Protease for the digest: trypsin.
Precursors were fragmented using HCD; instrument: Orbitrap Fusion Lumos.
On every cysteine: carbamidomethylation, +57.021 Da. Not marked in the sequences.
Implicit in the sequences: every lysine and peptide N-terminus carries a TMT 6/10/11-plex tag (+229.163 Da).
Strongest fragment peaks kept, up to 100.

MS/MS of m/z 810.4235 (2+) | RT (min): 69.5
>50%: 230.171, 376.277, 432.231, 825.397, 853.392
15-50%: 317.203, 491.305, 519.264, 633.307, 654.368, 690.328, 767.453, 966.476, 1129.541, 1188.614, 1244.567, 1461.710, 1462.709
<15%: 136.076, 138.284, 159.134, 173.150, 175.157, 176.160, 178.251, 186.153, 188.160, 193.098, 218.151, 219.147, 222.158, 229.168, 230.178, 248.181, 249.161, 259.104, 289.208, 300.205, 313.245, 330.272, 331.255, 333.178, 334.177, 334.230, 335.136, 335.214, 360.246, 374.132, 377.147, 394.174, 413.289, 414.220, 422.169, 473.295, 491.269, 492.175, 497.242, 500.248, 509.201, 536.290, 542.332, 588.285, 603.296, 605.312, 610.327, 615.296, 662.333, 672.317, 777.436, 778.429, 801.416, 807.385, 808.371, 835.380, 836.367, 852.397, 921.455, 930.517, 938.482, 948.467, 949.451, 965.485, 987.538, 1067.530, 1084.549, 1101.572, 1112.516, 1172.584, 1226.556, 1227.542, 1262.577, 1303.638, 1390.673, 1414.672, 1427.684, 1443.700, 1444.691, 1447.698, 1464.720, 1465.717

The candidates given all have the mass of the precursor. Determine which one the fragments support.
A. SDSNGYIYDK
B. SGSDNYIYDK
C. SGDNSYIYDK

A
Matches (b and y ions) = 18 for A, 12 for B and 13 for C.

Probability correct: 99%
Assigned peaks: 376.277 [y1]; 491.305 [y2]; 654.368 [y3]; 767.453 [y4]; 930.517 [y5]; 987.538 [y6]; 1101.572 [y7]; 1188.614 [y8]; 1303.638 [y9]; 317.203 [b1]; 432.231 [b2]; 519.264 [b3]; 633.307 [b4]; 690.328 [b5]; 853.392 [b6]; 966.476 [b7]; 1129.541 [b8]; 1244.567 [b9]; 473.295 [y2-H2O]; 1084.549 [y7-NH3]; 414.220 [b2-H2O]; 615.296 [b4-H2O]; 672.317 [b5-H2O]; 835.380 [b6-H2O]; 836.367 [b6-NH3]; 948.467 [b7-H2O]; 949.451 [b7-NH3]; 1112.516 [b8-NH3]; 1226.556 [b9-H2O]; 1227.542 [b9-NH3]; 289.208 [a1]; 491.269 [a3]; 605.312 [a4]; 662.333 [a5]; 825.397 [a6]; 938.482 [a7]; 801.416 [parent-H2O++]; 259.104 [int(SNG)]; 334.177 [int(GYI)]; 335.136 [int(NGY)]; 374.132 [int(DSNG)]; 422.169 [int(SNGY)]; 497.242 [int(GYIY)]; 136.076 [immonium Y]; 230.171 [intact tag]